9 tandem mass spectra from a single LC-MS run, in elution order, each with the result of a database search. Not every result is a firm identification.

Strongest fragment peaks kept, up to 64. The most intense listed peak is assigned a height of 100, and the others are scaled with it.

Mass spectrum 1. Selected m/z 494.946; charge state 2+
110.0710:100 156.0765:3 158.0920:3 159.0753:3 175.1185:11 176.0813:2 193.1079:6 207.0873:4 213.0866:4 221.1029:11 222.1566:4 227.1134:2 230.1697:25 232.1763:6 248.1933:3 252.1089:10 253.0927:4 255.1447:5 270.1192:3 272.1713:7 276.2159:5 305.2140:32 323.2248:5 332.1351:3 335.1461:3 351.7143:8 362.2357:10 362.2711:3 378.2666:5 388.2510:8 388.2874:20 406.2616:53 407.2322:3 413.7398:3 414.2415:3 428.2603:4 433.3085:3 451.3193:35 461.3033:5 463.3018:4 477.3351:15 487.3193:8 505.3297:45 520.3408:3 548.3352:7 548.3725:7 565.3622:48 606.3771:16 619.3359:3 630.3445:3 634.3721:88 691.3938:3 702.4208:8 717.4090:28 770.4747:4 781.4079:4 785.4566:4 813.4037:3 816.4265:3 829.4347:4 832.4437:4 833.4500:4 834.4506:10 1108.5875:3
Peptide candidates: none found

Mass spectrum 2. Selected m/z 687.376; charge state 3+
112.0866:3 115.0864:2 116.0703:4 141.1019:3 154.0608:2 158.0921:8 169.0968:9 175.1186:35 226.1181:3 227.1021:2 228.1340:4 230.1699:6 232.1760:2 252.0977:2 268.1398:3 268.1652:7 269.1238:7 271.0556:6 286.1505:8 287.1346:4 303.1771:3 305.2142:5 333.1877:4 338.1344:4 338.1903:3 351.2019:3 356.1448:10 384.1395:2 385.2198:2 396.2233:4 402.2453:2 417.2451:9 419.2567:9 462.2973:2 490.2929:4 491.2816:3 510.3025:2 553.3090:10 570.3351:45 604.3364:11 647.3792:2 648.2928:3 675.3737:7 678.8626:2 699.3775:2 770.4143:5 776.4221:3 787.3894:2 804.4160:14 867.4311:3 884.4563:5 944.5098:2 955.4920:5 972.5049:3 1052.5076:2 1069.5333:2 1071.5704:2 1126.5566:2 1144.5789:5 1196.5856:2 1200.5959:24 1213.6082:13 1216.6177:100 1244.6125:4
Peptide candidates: unknown

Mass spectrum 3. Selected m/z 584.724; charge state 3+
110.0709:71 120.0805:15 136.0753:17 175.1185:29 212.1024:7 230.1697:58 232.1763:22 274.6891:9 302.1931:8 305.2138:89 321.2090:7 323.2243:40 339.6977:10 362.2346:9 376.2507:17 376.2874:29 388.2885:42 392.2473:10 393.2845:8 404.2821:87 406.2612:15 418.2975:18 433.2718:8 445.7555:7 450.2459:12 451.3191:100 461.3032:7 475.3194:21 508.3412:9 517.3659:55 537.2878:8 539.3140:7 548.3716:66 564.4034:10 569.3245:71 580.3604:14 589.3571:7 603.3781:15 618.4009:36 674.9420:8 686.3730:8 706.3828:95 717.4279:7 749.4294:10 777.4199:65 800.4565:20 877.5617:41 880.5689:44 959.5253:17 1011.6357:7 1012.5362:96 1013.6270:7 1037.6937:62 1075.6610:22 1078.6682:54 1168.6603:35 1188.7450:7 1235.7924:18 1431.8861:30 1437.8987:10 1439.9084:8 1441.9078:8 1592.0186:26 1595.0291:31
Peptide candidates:
  (+304.21)-VIPTPGK(+304.21)K(+304.21), 35%
  (+304.21)-VIPTK(+304.21)GPK(+304.21), 15%
  (+304.21)-VIPASK(+304.21)PK(+304.21), 5%
What each peak is (first sequence): 451.3191 (y1), 305.2138 (intact tag), 404.2821 (b1), 1037.6937 (y4), 517.3659 (b2), 618.4009 (y6 2+), 376.2874 (a1), 1235.7924 (y6), 674.9420 (y7 2+)

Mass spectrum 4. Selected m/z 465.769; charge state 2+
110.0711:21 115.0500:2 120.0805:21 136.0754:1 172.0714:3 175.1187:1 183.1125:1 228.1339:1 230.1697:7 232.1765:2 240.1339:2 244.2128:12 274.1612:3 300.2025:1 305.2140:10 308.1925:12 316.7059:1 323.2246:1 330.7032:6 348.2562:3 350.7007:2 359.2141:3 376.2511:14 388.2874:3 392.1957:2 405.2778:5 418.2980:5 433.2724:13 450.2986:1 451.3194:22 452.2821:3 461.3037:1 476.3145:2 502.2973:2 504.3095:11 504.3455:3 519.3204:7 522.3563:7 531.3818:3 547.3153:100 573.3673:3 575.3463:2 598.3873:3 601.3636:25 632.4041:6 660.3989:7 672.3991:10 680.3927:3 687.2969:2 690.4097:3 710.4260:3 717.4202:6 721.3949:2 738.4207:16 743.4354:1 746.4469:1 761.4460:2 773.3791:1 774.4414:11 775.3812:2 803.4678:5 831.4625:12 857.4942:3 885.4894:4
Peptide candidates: no reliable match

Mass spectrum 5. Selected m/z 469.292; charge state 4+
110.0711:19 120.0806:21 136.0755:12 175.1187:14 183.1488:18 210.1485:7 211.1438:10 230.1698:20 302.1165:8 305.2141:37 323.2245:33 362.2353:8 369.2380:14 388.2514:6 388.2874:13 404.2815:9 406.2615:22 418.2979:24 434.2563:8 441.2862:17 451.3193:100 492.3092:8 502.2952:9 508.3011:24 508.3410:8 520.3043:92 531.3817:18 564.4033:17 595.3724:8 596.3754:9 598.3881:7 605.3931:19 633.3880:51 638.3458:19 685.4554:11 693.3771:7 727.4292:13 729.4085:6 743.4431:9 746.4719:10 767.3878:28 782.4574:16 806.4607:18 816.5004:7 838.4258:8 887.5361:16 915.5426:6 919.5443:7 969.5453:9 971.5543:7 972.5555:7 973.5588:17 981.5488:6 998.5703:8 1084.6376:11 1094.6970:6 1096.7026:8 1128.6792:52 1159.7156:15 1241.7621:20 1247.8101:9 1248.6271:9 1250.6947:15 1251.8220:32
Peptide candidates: none found

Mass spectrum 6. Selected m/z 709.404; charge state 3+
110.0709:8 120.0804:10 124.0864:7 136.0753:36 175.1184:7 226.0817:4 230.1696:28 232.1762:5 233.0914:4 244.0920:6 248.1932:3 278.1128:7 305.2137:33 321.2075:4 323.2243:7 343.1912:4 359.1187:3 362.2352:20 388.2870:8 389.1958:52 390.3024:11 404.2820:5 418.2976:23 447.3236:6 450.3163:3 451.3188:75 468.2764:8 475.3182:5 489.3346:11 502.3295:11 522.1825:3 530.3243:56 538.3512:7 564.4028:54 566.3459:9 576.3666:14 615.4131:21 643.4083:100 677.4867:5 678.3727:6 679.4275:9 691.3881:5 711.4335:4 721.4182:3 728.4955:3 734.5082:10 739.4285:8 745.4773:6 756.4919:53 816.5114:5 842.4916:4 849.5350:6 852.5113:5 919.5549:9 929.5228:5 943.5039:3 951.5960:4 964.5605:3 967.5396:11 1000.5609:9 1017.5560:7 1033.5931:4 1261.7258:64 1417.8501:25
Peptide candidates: none found

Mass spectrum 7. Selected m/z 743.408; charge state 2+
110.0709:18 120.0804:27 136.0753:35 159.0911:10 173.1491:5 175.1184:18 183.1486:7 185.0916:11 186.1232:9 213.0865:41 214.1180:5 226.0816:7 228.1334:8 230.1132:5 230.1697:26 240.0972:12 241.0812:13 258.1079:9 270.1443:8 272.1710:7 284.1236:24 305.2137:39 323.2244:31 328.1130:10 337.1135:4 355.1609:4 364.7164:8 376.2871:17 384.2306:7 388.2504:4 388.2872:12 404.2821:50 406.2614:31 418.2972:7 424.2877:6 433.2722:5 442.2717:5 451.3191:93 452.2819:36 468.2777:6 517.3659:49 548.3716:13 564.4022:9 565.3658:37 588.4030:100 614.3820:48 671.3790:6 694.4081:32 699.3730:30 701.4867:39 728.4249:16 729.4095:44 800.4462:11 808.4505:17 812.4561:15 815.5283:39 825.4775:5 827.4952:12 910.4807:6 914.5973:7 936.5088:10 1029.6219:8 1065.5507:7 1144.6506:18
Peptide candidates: no confident match

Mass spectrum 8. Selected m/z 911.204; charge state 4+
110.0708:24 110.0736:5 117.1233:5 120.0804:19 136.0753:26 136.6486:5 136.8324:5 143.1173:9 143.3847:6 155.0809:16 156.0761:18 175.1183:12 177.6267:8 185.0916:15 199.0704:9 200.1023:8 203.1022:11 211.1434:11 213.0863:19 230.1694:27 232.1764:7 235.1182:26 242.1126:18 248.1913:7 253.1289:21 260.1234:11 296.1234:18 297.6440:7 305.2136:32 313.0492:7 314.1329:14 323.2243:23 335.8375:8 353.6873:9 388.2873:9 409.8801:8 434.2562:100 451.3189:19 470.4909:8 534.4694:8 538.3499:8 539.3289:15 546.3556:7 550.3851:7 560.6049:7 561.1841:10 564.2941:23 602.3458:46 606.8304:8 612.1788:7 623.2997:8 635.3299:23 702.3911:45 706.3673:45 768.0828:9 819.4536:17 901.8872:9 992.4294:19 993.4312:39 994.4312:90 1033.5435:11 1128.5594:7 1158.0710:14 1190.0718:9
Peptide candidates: none found

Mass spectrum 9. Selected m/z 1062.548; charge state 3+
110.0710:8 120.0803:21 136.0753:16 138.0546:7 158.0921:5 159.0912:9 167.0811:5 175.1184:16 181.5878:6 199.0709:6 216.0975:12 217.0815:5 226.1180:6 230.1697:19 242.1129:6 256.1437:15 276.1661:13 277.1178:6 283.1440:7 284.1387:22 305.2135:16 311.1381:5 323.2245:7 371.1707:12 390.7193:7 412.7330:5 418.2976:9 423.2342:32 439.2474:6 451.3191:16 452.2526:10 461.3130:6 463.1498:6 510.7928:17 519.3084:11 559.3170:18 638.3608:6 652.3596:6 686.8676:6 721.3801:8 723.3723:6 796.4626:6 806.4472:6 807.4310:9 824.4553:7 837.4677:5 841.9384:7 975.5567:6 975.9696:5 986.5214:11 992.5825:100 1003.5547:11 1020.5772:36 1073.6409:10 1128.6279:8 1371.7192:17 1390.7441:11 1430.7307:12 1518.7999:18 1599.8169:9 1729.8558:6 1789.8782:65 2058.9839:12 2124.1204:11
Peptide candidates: unidentified

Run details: The origin of the sample is Mus musculus. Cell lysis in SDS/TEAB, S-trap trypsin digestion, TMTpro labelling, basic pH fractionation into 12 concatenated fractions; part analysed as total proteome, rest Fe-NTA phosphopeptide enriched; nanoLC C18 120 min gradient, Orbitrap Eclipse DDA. Sample details: material: chondrocytes; extract: total protein (unenriched); fraction: 02. Digestion enzyme: trypsin.